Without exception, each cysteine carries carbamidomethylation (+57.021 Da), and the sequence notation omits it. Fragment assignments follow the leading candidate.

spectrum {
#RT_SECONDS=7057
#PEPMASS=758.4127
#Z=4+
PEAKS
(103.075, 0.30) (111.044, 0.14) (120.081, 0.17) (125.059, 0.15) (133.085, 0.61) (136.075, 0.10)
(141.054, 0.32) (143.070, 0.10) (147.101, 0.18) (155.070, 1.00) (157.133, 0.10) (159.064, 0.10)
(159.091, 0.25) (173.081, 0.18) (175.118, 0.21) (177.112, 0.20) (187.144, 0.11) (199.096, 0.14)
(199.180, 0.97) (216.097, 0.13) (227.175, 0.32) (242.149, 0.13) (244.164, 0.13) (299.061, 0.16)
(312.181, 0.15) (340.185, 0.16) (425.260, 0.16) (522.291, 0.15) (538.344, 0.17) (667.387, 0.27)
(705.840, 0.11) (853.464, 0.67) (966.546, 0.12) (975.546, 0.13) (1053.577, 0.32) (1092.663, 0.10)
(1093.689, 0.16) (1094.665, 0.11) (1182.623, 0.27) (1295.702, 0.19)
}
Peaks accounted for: y1 +R 175.12, y3 +LH 425.26, y4 +I 538.34, y5 +E 667.39, y6 +W 853.46, y7 +I 966.55, y8 +S 1053.58, y9 +E 1182.62, y10 +L 1295.70, b2 +II 227.18, a2 199.18, internal-NT 216.10, immonium W 159.09
Match: IINTLTSQEHTLEVGVLESIWEILHR (prob. 90%)
Calculated mass: 3029.6186 Da
Explained intensity: 43%
Backbone bonds with an ion: 10 of 25
Protein's organism: Homo sapiens

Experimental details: Derived from Homo sapiens. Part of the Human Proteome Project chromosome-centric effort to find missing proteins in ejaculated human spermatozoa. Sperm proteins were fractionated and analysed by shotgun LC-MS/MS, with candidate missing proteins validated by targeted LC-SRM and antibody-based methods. The sample: material: ejaculated spermatozoa. Digestion protease: trypsin. Method used for fragmentation: HCD.